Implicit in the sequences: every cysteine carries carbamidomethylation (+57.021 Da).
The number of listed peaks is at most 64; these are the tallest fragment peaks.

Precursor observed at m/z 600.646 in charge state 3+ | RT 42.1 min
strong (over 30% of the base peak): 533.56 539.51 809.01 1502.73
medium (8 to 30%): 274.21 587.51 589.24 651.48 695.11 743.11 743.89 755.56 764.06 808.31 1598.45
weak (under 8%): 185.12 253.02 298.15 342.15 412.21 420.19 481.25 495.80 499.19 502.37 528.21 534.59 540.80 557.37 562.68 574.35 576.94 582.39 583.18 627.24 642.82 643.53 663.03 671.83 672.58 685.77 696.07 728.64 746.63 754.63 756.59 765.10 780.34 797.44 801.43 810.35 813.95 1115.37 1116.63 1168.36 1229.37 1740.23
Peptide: ALINSQGINEGAKDDVR, 0.99
PTMs: none
Share of listed intensity explained: 64%
Protein match: Major ampullate spidroin 3C variant 1 (MaSp3C1, A0A8X6USJ2)
Residues: 43-59
Organism: Nephila pilipes
Neutral mass: 1798.916 Da
Stretches of unproven order: N9-D15, V16-R17
Annotated peaks: y2 (274.21) | y9²⁺ (502.37) | y10 (1116.63) | y11²⁺ (587.51) | y12²⁺ (651.48) | y13²⁺ (695.11) | y14 (1502.73) | y15²⁺ (808.31) | y15³⁺ (539.51) | y16³⁺ (576.94) | b2 (185.12) | b3 (298.15) | b4 (412.21) | b5 (499.19) | b6 (627.24) | b8 (797.44) | b15²⁺ (764.06) | y14-H2O²⁺ (743.11) | b5-H2O (481.25)

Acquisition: Organism(s): Nephila pilipes. The sample: material: dragline silk. Proteolysis was carried out with trypsin. Instrument used: LTQ Orbitrap. Fragment m/z values are accurate only to about 0.5.